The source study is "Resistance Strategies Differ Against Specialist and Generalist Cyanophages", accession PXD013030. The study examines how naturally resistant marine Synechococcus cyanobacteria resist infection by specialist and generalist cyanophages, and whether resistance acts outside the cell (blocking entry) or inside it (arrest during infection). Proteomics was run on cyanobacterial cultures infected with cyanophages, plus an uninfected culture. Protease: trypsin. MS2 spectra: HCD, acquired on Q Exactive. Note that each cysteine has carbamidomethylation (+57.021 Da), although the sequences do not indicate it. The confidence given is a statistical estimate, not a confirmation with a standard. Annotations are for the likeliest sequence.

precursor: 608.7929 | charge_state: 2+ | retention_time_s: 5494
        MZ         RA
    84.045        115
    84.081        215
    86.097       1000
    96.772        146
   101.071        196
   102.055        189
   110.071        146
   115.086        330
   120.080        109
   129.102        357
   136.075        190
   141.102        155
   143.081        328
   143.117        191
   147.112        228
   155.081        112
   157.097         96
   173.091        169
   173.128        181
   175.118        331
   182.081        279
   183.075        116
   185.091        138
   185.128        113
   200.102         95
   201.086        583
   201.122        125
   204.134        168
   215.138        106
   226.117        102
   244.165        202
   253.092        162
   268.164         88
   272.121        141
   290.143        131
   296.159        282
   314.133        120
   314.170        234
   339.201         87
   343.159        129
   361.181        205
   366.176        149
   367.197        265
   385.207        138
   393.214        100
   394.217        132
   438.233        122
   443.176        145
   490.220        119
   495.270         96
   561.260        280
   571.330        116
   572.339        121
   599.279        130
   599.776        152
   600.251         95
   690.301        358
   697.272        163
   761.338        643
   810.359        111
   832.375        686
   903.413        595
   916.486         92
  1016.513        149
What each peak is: 84.045 [imm. E-H2O], 86.097 [imm. L/I], 102.055 [a1], 115.086 [internal-AA-CO], 143.081 [internal-AA], 173.091 [a2], 175.118 [y1], 183.075 [b2-H2O], 185.128 [internal-AL], 201.086 [b2], 272.121 [internal-AAE], 290.143 [y2], 296.159 [b3-H2O], 314.170 [b3], 343.159 [internal-AAAE], 361.181 [y3], 367.197 [b4-H2O], 385.207 [b4], 438.233 [b5-H2O], 490.220 [y4], 561.260 [y5], 690.301 [y6], 761.338 [y7], 832.375 [y8], 903.413 [y9]
Proposed peptide: EALAAAEAEAN[Deamidated]R
Confidence in the match: 0.99
Modified residues: deamidation on N11 | Precursor mass error: -1.6 ppm | Explained intensity: 57% | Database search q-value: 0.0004 | Observed mass: 1215.571 Da | Residues whose order the peaks leave open: E1-A2